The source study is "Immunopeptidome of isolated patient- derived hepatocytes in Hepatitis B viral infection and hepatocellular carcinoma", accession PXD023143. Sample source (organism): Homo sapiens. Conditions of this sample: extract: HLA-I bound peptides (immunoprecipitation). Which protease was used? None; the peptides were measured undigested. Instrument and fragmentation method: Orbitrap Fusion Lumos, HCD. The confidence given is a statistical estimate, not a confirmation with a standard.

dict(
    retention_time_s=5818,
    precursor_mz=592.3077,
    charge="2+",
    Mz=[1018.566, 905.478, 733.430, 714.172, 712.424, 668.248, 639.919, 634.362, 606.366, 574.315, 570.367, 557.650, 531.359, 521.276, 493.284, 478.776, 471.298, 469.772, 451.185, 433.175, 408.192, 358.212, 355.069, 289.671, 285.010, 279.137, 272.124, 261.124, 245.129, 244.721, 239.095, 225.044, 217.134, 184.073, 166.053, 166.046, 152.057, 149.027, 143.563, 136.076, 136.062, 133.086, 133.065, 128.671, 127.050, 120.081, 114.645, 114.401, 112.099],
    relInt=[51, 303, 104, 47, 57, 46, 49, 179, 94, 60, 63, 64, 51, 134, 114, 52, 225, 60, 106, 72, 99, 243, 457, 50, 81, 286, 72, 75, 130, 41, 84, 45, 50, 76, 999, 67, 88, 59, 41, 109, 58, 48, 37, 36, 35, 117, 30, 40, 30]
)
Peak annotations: {"120.081": "Imm-F", "136.076": "Imm-Y", "166.053": "y1", "217.134": "PF-CO internal", "245.129": "PF internal", "261.124": "b2", "272.124": "VGD internal", "279.137": "y2", "358.212": "PFL internal", "408.192": "b3", "433.175": "y4-H2O", "451.185": "y4", "471.298": "PFLL internal", "493.284": "a4", "521.276": "b4", "570.367": "PFLLV internal", "606.366": "a5", "634.362": "b5", "712.424": "y7-CH4SO", "733.430": "b6", "905.478": "b8", "1018.566": "b9"}
Proposed peptide: YPFLLVGDLM(+15.99)
Match probability: 99%
Lower-ranked matches: none
Molecular formula: C57H86N10O15S | Theoretical neutral mass: 1182.5995 Da | Mass error: +1.2 ppm | Share of listed intensity explained: 67% | Backbone bonds with an ion: 7 of 9 | From protein: Mitochondrial carrier homolog 1 (MTCH1, Q9NZJ7) | Taxon: Homo sapiens | Residues the ladder does not order: Y1-P2, G7-D8